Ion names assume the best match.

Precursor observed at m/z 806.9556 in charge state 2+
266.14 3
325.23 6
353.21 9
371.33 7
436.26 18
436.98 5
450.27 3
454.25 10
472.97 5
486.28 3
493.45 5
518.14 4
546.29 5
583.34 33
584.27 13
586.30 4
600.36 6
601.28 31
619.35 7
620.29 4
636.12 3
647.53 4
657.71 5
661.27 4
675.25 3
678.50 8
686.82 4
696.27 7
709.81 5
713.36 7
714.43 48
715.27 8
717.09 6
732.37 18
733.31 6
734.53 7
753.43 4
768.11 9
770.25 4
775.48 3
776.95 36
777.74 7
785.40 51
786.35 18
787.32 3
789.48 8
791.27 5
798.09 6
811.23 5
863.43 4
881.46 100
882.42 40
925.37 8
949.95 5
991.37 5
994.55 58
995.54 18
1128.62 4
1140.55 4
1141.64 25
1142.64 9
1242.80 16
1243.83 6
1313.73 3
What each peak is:
353.21 b3-18
454.25 b4-18
486.28 y4
600.36 y5
601.28 b5-18
619.35 b5
678.50 y12(2+)
696.27 y6-17
713.36 y6
714.43 b6-18
732.37 b6
733.31 b6 13C
775.48 a7
785.40 b7-18
798.09 parent-18(2+)
863.43 y8-18
881.46 y8
882.42 y8 13C
994.55 y9
1141.64 y10
1142.64 y10 13C
1242.80 y11
1243.83 y11 13C
1313.73 b12
Interpretation: EQLTFLAPLNSVFK(+6)
Match confidence: 0.99
Runners-up: -
Elemental formula: C70[13C]6H119N17O21
Monoisotopic mass: 1611.8968 Da
Protein match: Transforming growth factor-beta-induced protein ig-h3 (Tgfbi, P82198)
Location: 408-421
Organism: Mus musculus
Measured neutral mass: 1611.897 Da
Residues the ladder does not order: E1-Q2, A7-P8, S11-V12, F13-K14

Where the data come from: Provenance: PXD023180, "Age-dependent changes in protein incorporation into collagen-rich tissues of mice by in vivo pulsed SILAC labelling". organism=Mus musculus. The sample: treatment: pulsed SILAC heavy lysine diet. Proteolysis was carried out with trypsin. Fragmentation | CID. Fragments were measured at unit resolution, so match them within 0.5 m/z.